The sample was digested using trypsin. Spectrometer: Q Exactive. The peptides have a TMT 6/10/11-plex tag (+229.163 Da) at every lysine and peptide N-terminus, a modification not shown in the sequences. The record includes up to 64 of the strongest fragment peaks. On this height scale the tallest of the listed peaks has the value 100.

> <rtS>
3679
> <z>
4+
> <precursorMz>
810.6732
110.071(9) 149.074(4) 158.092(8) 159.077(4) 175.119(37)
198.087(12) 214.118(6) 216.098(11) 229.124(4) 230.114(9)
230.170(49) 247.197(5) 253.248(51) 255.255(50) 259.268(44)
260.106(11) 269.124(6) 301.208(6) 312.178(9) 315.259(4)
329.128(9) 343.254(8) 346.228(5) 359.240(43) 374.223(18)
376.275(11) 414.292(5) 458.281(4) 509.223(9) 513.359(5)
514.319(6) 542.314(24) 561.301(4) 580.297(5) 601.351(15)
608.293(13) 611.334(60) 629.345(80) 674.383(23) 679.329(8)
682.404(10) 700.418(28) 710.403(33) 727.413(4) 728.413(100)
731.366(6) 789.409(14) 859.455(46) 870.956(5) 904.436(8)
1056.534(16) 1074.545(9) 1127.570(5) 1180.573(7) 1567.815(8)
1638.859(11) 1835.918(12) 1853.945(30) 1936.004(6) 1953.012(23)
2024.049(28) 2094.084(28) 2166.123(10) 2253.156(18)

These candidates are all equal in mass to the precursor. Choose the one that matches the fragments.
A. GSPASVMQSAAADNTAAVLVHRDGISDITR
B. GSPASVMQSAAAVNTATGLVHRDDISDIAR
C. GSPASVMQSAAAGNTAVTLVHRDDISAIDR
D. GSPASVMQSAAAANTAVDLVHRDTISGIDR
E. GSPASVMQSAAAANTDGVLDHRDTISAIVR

Answer: B
b and y ions that find a matching peak: 11 for A, 19 for B, 15 for C, 11 for D and 12 for E.

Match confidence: 0.99
Fragment matches:
b6 728.413
b5 629.345
b5-H2O 611.334
cleaved tag 230.170
b7 859.455
y3 359.240
y1 175.119
b6-H2O 710.403
y17 1853.945
a6 700.418
y19 2024.049
b4 542.314
y6 674.383
y18 1953.012
b2 374.223
y22 2253.156
b9-H2O 1056.534
a5 601.351
y7 789.409
int. QS-H2O 198.087
y15 1638.859
int. MQ 260.106
int. QS 216.098
y21 2166.123
Imm-H 110.071
b9 1074.545
int. SAA 230.114
y14 1567.815
y8 904.436
y1-NH3 158.092
y10-NH3 1180.573
int. VN 214.118
a4 514.319
a2 346.228
b10-H2O 1127.570
int. AS 159.077
y5 561.301
y4-NH3++ 229.124